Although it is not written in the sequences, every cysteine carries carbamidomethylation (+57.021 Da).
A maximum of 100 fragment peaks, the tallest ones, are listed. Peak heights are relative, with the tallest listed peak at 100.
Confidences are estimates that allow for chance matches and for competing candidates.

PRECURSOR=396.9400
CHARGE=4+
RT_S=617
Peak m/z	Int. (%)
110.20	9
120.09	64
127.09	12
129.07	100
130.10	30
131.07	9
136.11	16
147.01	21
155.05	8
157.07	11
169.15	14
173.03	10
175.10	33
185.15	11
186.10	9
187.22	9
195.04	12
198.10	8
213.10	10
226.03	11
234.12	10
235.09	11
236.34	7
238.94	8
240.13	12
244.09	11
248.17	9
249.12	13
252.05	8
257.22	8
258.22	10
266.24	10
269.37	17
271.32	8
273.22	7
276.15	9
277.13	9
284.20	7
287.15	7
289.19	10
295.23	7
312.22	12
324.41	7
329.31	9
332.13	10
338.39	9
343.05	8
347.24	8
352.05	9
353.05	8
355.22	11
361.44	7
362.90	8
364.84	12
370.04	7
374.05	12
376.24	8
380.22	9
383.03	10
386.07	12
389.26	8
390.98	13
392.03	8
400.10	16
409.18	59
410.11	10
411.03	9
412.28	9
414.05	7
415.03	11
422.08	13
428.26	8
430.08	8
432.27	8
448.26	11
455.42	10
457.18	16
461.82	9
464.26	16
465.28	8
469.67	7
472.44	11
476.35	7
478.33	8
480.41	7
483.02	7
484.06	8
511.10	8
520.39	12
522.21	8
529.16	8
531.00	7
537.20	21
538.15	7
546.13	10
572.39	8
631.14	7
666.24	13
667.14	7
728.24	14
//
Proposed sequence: VGDQEENFEKPHR
Probability correct: 99%
PTMs: none
Chemical formula: C67H101N21O24
Theoretical neutral mass: 1583.7328 Da
Share of listed intensity explained: 32%
Backbone bonds with an ion: 8 of 12
Source protein: DNA-directed RNA polymerase II subunit RPB2 (Polr2B, P08266)
Residues: 824-836
Observed mass: 1583.731 Da
Stretches of unproven order: V1-Q4, N7-F8
What each peak is: imm. H = 110.20, imm. F = 120.09, a2 = 129.07, b2 or y1-H2O = 157.07, y1 = 175.10, a3 = 244.09, y2 = 312.22, b4 = 400.10, y3 = 409.18, y3 13C = 410.11, y7²⁺ = 464.26, b5 = 529.16, y4 = 537.20, y4 13C = 538.15, y5 = 666.24, y5 13C = 667.14

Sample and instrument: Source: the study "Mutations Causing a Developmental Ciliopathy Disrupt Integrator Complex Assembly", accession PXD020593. Species listed for the study: Drosophila melanogaster and Homo sapiens. Digestion was done with trypsin. Source instrument: Orbitrap Fusion. MS2 resolution: low (0.5 m/z tolerance).